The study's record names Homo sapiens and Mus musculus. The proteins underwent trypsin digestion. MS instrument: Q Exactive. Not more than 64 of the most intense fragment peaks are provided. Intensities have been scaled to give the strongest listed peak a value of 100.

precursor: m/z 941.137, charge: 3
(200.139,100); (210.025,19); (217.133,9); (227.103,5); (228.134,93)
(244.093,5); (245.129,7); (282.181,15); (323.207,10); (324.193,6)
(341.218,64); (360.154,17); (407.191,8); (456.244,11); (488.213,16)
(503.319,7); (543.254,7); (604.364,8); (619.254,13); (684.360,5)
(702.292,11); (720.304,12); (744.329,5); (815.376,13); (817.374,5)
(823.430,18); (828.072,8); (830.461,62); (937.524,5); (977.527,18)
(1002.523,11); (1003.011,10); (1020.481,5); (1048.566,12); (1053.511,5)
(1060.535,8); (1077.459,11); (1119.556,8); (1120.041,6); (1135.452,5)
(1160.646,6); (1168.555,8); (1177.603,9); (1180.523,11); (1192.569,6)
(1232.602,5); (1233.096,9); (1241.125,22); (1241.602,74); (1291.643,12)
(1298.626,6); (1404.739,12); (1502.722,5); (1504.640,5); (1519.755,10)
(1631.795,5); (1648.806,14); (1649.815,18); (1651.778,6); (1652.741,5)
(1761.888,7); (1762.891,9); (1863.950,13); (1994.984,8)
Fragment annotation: 503.319 -> y4; 604.364 -> y5; 830.461 -> y7; 977.527 -> y8; 1048.566 -> y9; 1177.603 -> y10; 1291.643 -> y11; 1404.739 -> y12; 1519.755 -> y13; 1648.806 -> y14; 1761.888 -> y15; 1192.569 -> y20++; 228.134 -> b2; 341.218 -> b3; 1502.722 -> y13-NH3; 323.207 -> b3-H2O; 324.193 -> b3-NH3; 200.139 -> a2; 217.133 -> internal-PF-CO; 227.103 -> internal-PE; 244.093 -> internal-DQ; 245.129 -> internal-PF; 360.154 -> internal-PFD; 456.244 -> internal-PETK; 488.213 -> internal-PFDQ; 619.254 -> internal-PFDQM; 684.360 -> internal-PETKLD; 720.304 -> internal-PFDQMT; 1649.815 -> y14 isotope; 1762.891 -> y15 isotope
Candidate: NLIPFDQMTIEDLNEAFPETKLDK
How sure: near certain
Mods: none; Share of listed intensity explained: 61%; Cleavages seen: 14 of 23; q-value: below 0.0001; Source protein: ATP synthase peripheral stalk subunit d, mitochondrial (ATP5PD, O75947); Taxon: Homo sapiens; Measured neutral mass: 2820.389 Da; Order not shown by the fragments: N1-L2, F5-T9, P18-E19, K21-K24